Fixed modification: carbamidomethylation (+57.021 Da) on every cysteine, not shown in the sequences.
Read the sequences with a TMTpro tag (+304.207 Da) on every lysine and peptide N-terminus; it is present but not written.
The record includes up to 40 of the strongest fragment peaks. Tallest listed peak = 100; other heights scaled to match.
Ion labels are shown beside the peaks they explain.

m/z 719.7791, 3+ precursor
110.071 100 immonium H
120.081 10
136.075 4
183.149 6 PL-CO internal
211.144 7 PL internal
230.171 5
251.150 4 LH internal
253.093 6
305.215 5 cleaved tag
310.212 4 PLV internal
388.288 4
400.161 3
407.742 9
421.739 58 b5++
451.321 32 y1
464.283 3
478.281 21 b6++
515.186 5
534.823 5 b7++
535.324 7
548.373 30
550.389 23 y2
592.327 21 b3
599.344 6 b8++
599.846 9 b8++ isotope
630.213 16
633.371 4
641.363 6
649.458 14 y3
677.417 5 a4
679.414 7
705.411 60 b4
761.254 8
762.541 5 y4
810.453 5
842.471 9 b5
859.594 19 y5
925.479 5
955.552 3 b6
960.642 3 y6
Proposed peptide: ASELHLLETPLVVK, 99%
Chemical formula: C87[13C]14H171N19[15N]4O27; Calculated monoisotopic mass: 2156.3066 Da; Precursor error: +4.1 ppm; Explained intensity: 76%; Cleavages seen: 11 of 13; Organism: Homo sapiens; Measured neutral mass: 2156.315 Da

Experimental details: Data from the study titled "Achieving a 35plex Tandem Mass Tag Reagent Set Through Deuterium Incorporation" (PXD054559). In terms of species, the sample is from Homo sapiens. The sample: material: cells. Digestion protease: trypsin. The experiment used HCD for fragmentation.